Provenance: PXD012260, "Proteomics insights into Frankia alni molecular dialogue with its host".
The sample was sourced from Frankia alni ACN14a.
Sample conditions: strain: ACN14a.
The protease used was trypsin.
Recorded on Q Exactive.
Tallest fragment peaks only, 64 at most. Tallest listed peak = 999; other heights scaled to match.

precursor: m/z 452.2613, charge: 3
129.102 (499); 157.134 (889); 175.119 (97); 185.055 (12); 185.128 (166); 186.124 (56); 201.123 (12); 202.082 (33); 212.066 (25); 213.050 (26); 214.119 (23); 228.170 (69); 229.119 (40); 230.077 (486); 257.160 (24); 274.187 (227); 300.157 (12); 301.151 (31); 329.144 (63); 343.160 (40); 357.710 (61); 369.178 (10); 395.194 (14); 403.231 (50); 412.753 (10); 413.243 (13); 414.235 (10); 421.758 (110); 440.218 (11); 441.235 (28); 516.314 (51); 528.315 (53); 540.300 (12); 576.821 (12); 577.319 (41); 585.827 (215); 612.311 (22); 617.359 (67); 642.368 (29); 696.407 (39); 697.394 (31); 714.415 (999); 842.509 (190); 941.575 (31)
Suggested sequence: ALDNVKPTLEVR
Certainty: 0.99
Mods: none; Chemical formula: C59H103N17O19; Explained intensity: 87%; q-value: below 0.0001; Source protein: Small ribosomal subunit protein uS7 (rpsG, Q0RRS5); Protein's organism: Frankia alni; Observed mass: 1353.762 Da; Order not fixed by the main ion series: none
Ion assignments:
129.102 (499) = ?; 157.134 (889) = a2; 175.119 (97) = y1; 185.055 (12) = ?; 185.128 (166) = b2; 186.124 (56) = internal NV-CO; 201.123 (12) = internal LD-CO; 202.082 (33) = internal DN-CO; 212.066 (25) = ?; 213.050 (26) = ?; 214.119 (23) = internal NV; 228.170 (69) = internal VK; 229.119 (40) = internal LD; 230.077 (486) = internal DN; 257.160 (24) = y2-NH3; 274.187 (227) = y2; 300.157 (12) = b3; 301.151 (31) = ?; 329.144 (63) = internal DNV; 343.160 (40) = internal LDN; 357.710 (61) = y6^2; 369.178 (10) = ?; 395.194 (14) = ?; 403.231 (50) = y3; 412.753 (10) = y7-H2O^2; 413.243 (13) = y7-NH3^2; 414.235 (10) = ?; 421.758 (110) = y7^2; 440.218 (11) = ?; 441.235 (28) = internal PTLE; 516.314 (51) = y4; 528.315 (53) = y9^2; 540.300 (12) = internal PTLEV; 576.821 (12) = y10-H2O^2; 577.319 (41) = y10-NH3^2; 585.827 (215) = y10^2; 612.311 (22) = ?; 617.359 (67) = y5; 642.368 (29) = y11^2; 696.407 (39) = y6-H2O; 697.394 (31) = y6-NH3; 714.415 (999) = y6; 842.509 (190) = y7; 941.575 (31) = y8